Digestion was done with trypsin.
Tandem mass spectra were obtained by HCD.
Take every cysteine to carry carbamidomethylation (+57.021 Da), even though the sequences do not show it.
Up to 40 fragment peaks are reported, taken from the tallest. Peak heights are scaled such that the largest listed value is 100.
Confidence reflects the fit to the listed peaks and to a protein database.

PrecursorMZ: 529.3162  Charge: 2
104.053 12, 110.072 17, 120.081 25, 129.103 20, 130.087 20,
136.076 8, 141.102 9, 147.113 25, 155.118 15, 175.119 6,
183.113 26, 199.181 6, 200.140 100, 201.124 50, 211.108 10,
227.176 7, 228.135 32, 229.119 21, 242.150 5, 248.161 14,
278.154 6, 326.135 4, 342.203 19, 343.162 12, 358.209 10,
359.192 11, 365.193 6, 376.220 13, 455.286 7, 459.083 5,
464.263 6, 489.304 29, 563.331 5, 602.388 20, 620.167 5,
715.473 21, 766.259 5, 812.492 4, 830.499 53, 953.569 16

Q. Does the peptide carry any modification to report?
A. Modifications to report: none.

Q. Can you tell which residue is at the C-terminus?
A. K, that is, lysine.

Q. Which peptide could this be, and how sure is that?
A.
#1 NLDLLLQTK [confident]

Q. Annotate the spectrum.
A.
129.103 → y1-H2O+
130.087 → y1-NH3+
147.113 → y1+
199.181 → LL-CO internal
200.140 → a2+
201.124 → LD-CO internal
211.108 → b2-NH3+
227.176 → LL internal
228.135 → b2+
229.119 → LD internal
242.150 → LQ internal
248.161 → y2+
326.135 → b3-NH3+
342.203 → LDL internal
343.162 → b3+
358.209 → y3-H2O+
359.192 → y3-NH3+
376.220 → y3+
455.286 → LDLL internal
489.304 → y4+
602.388 → y5+
715.473 → y6+
812.492 → y7-H2O+
830.499 → y7+

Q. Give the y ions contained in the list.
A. y1, y2, y3, y4, y5, y6 and y7.

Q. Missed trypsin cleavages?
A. None were missed.